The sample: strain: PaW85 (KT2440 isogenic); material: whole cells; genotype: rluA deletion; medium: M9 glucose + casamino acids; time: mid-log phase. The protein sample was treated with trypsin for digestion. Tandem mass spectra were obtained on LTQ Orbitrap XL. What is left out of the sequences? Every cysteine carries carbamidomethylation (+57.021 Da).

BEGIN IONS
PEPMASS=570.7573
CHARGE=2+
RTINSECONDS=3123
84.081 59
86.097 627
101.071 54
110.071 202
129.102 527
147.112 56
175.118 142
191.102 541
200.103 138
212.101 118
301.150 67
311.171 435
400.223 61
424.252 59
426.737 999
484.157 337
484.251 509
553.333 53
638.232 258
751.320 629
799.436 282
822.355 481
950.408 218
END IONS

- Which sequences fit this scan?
  HCGEPGLAQTA
Conf.: 99%
Other candidates: none found

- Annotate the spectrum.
  Imm-L/I	86.097
Imm-Q	101.071
Imm-H	110.071
y2	191.102
internal-AQ	200.103
y3-H2O	301.150
b4	484.157
b6	638.232
b7	751.320
b8	822.355
b9	950.408

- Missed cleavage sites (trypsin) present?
  There are none.